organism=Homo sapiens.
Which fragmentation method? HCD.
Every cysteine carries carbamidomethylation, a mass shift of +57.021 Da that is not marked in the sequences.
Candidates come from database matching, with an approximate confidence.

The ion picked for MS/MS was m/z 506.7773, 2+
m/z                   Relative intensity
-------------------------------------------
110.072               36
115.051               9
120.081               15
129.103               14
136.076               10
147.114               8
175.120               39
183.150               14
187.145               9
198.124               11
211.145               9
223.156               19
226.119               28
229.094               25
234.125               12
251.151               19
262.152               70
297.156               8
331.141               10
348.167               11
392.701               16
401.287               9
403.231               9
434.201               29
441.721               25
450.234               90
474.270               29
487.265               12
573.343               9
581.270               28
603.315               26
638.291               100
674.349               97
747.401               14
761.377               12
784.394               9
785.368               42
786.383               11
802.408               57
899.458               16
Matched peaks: y6 at 674.349, y8^2 at 450.234, y7 at 802.408, y1 at 175.120, y4 at 474.270, internal PQ at 226.119, y5 at 603.315, y8-NH3^2 at 441.721, y8 at 899.458, y7-H2O^2 at 392.701, a2 at 183.150, internal PQ-CO at 198.124, y7-H2O at 784.394, y3 at 403.231, b2 at 211.145, internal PQA at 297.156
Putative peptide: LPQAEALDR, probability 0.99
PTMs: none
Error: +5.1 ppm
Share of listed intensity explained: 47%
Order not shown by the fragments: L7-D8